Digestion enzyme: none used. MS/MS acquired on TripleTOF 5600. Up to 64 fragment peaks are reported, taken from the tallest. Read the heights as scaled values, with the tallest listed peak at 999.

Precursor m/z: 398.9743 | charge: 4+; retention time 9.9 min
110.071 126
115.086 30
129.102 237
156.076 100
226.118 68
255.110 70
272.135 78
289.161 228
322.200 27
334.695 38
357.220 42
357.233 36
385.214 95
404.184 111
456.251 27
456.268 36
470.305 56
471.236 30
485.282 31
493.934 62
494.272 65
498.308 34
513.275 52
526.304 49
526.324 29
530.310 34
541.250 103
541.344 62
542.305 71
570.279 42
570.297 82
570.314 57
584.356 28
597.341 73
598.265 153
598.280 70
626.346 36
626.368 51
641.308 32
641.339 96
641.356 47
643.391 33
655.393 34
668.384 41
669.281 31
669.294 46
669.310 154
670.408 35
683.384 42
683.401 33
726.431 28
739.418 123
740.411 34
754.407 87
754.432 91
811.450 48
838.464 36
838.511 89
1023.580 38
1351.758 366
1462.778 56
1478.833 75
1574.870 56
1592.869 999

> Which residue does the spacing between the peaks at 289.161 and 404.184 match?
The residue matching the gap of 115.023 is aspartate (D), residue mass 115.027.

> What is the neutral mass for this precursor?
The calculation (m/z − 1.00728) × 4 returns 1591.868 Da.

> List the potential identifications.
LKADRAGVLAGHDNR
Posterior probability: 0.90
Other candidates: none

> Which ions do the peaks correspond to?
289.161 [y2]; 404.184 [y3]; 541.250 [y4]; 598.265 [y5]; 669.310 [y6]; 740.411 [y14++]; 493.934 [y14+++]; 584.356 [b5]; 655.393 [b6]; 498.308 [b10++]; 272.135 [y2-NH3]; 1462.778 [y14-NH3]; 1592.869 [parent]; 110.071 [H immonium]; 494.272 [y14+++ isotope]

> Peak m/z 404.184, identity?
The ion at m/z 404.184 is y3, corresponding to the last 3 residues (DNR), charge 1+.

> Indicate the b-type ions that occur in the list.
b5, b6 and b10.

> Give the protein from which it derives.
Guanine nucleotide-binding protein G(I)/G(S)/G(T) subunit beta-1 (GNB1, P62873), residues 300 to 314.